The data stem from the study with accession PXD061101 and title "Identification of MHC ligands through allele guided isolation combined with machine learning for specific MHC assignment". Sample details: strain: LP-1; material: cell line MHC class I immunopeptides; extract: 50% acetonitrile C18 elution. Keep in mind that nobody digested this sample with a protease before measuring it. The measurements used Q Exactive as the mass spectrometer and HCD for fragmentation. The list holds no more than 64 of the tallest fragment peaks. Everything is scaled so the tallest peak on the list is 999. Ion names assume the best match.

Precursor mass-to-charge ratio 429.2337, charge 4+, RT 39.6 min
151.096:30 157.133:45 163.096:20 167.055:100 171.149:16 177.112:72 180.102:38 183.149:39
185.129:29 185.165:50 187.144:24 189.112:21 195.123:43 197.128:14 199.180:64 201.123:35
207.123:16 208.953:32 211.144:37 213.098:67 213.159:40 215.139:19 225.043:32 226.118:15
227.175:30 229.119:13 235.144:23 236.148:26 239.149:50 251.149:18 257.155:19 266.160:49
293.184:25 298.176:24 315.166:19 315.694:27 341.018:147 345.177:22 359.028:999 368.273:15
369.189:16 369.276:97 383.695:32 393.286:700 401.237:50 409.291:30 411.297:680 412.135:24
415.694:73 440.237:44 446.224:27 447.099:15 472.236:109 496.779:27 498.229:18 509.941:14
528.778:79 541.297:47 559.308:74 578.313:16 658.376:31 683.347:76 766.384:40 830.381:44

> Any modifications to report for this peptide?
Yes. Reportable: oxidation on M9.

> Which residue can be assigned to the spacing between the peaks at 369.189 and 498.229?
The match is glutamate (E): gap 129.040, residue mass 129.043.

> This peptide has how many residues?
It has 16 residues.

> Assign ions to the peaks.
y2 213.098 | y4 369.189 | y5 498.229 | y7 683.347 | y8 830.381 | y8++ 415.694 | y9++ 472.236 | y10++ 528.778 | y11++ 578.313 | b3 345.177 | b4 446.224 | b5 559.308 | b6 658.376 | y8-CH4SO 766.384 | y8-CH4SO++ 383.695 | y9-CH4SO++ 440.237 | y10-CH4SO++ 496.779 | b5-H2O 541.297

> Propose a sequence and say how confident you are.
- TDKTLVLLM(ox)GKEGVHG, 99%